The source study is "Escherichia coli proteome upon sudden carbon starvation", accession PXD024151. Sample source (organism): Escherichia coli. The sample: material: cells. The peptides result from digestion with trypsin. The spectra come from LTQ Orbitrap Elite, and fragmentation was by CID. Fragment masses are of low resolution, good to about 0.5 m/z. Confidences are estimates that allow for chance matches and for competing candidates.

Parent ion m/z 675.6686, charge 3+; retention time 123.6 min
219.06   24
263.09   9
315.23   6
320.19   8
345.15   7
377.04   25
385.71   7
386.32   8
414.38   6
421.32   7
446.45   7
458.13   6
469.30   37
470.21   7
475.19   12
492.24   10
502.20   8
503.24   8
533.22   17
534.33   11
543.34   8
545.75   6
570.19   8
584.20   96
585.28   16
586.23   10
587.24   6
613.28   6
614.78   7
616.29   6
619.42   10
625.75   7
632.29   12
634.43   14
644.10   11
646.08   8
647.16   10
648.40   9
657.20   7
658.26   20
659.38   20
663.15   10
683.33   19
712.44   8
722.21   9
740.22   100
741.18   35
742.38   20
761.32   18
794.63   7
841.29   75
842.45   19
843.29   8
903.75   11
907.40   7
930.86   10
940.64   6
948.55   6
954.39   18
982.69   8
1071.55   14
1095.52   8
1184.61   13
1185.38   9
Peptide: FATGDIDHTLLTGVDFM[Oxidation]R [0.99]
PTMs: oxidation on M17
Elemental formula: C89H137N23O29S
Calculated mass: 2023.9673 Da
Error: +8.2 ppm
Bond coverage: 10 of 17
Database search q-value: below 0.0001
Neutral mass: 2023.984 Da
Order taken from the database: F1-A2, I6-L10, F16-R18
Peak identities: b(2) at 219.06, b(3) at 320.19, b(4) at 377.04, y(7)++ at 421.32, y(3) at 469.30, y(3) 13C at 470.21, b(5) at 492.24, y(4) at 584.20, y(4) 13C at 585.28, b(12)-H2O++ at 634.43, y(5) at 683.33, b(14)-H2O++ at 712.44, y(6)-H2O at 722.21, y(6) at 740.22, y(6) 13C at 741.18, y(7) at 841.29, y(7) 13C at 842.45, y(16)++ at 903.75, y(8) at 954.39, b(10) at 1071.55, b(11) at 1184.61